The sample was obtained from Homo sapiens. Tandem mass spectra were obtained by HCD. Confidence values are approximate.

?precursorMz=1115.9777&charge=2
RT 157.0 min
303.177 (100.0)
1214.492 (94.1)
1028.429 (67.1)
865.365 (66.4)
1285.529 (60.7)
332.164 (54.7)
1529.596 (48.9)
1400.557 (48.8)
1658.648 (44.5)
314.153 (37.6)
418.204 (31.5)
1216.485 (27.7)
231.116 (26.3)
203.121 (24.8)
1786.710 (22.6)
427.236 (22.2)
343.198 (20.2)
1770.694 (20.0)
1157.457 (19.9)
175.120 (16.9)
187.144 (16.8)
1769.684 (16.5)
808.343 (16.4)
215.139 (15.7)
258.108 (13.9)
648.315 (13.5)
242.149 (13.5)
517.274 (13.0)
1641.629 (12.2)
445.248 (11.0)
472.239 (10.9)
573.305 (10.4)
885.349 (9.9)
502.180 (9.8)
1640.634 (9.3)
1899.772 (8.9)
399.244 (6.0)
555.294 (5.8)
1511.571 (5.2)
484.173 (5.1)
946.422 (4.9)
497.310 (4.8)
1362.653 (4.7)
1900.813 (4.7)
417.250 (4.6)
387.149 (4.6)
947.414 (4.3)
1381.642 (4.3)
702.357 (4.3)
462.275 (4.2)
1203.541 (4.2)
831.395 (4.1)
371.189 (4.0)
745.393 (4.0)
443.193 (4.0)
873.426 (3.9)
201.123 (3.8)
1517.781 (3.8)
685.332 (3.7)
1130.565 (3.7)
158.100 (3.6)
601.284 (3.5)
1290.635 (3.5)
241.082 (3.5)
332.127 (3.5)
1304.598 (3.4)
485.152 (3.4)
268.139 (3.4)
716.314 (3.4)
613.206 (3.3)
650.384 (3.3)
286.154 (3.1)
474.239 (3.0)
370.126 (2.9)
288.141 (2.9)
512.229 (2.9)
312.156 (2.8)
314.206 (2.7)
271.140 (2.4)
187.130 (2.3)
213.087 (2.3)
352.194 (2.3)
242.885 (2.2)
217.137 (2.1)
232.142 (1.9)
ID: MVTLQEEDAGEYGC[Carbamidomethyl]MVDGAR
Estimated confidence: very high, 99%
Elemental formula: C90H143N25O35S3 | Precursor error: +3.0 ppm | Explained intensity: 87% | Bonds covered: 17 of 19 | From protein: Trem-like transcript 1 protein (TREML1, Q86YW5) | Organism: Homo sapiens | Precursor neutral mass: 2229.941 Da | Residues the ladder does not order: M1-V2, G18-A19
Labelled peaks: 175.120 [y1]; 187.144 [int. TL-CO]; 201.123 [int. VT]; 203.121 [a2]; 215.139 [int. TL]; 231.116 [b2]; 242.149 [int. LQ]; 258.108 [int. QE]; 286.154 [y3-NH3]; 303.177 [y3]; 314.153 [b3-H2O]; 314.206 [int. VTL]; 332.164 [b3]; 343.198 [int. TLQ]; 387.149 [int. QEE]; 417.250 [a4]; 418.204 [y4]; 427.236 [b4-H2O]; 445.248 [b4]; 472.239 [int. TLQE]; 502.180 [int. QEED]; 517.274 [y5]; 555.294 [b5-H2O]; 573.305 [b5]; 648.315 [y6]; 685.332 [b6-NH3]; 702.357 [b6]; 808.343 [y7]; 831.395 [b7]; 865.365 [y8]; 885.349 [y16-NH3²⁺]; 946.422 [b8]; 1028.429 [y9]; 1157.457 [y10]; 1214.492 [y11]; 1285.529 [y12]; 1400.557 [y13]; 1511.571 [y14-H2O]; 1529.596 [y14]; 1640.634 [y15-H2O]; 1641.629 [y15-NH3]; 1658.648 [y15]; 1769.684 [y16-NH3]; 1770.694 [y16-NH3 isotope]; 1786.710 [y16]; 1899.772 [y17]